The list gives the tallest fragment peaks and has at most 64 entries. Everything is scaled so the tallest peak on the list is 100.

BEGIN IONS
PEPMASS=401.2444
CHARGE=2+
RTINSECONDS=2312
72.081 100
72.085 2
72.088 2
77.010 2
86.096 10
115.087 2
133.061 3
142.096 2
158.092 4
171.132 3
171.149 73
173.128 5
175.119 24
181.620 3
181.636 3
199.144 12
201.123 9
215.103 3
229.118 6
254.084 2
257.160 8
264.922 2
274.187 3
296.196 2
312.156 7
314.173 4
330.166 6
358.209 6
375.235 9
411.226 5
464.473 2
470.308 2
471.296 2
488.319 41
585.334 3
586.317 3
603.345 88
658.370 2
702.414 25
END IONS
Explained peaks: 175.119 -> y(1) | 274.187 -> y(2) | 375.235 -> y(3) | 488.319 -> y(4) | 603.345 -> y(5) | 702.414 -> y(6) | 199.144 -> b(2) | 314.173 -> b(3) | 158.092 -> y(1)-NH3 | 257.160 -> y(2)-NH3 | 358.209 -> y(3)-NH3 | 470.308 -> y(4)-H2O | 471.296 -> y(4)-NH3 | 585.334 -> y(5)-H2O | 586.317 -> y(5)-NH3 | 171.149 -> a(2) | 173.128 -> int. TV-CO | 201.123 -> int. TV | 215.103 -> int. VD | 229.118 -> int. DL | 312.156 -> int. DLT-H2O | 330.166 -> int. DLT | 72.081 -> immonium V | 86.096 -> immonium L/I
Interpretation: VVDLTVR
Assignment confidence: 0.99
Monoisotopic mass: 800.4756 Da
Mass error: -1.7 ppm
Intensity explained: 93%
Bond coverage: 6 of 6
Order not fixed by the main ion series: none

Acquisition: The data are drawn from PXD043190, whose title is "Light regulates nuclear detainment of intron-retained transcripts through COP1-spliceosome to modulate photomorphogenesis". The specimen is from Arabidopsis thaliana. Recorded for this sample: genotype: DCS3 overexpression (HA tag); treatment: immunoprecipitation bait DCS3 (HA tag). Proteins were subjected to digestion with trypsin. Instrument = Orbitrap Fusion; fragmentation = HCD.